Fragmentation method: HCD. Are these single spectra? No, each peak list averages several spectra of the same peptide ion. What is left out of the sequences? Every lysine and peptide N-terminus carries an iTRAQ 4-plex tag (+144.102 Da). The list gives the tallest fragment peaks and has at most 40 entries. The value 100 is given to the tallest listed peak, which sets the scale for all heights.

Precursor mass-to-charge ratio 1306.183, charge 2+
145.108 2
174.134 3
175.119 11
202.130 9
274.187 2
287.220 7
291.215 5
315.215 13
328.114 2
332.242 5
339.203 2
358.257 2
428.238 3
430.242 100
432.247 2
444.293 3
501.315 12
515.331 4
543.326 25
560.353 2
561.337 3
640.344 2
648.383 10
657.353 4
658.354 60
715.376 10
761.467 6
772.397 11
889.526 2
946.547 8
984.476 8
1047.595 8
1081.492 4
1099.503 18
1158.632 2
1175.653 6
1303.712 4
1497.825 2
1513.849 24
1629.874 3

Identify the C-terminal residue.
The residue is arginine (R).

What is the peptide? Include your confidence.
GLDLNGGPDDPLQQTGQLFGGLVR
P(correct): 0.99
Not ruled out: none close

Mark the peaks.
145.11 = intact tag | 174.13 = a1 | 175.12 = y1 | 202.13 = b1 | 274.19 = y2 | 287.22 = a2 | 315.22 = b2 | 328.11 = PDD internal | 339.20 = PLQ internal | 430.24 = b3 | 444.29 = y4 | 501.32 = y5 | 515.33 = a4 | 543.33 = b4 | 640.34 = b5-NH3 | 648.38 = y6 | 761.47 = y7 | 889.53 = y8 | 946.55 = y9 | 1047.60 = y10 | 1081.49 = b10-NH3 | 1158.63 = y11-NH3 | 1175.65 = y11 | 1303.71 = y12 | 1513.85 = y14

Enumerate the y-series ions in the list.
y1, y2, y4, y5, y6, y7, y8, y9, y10, y11, y12 and y14.

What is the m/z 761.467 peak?
The peak at m/z 761.467 is assigned to y7, which represents the last 7 residues (LFGGLVR), charge 1+.

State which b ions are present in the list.
b1, b2, b3 and b4.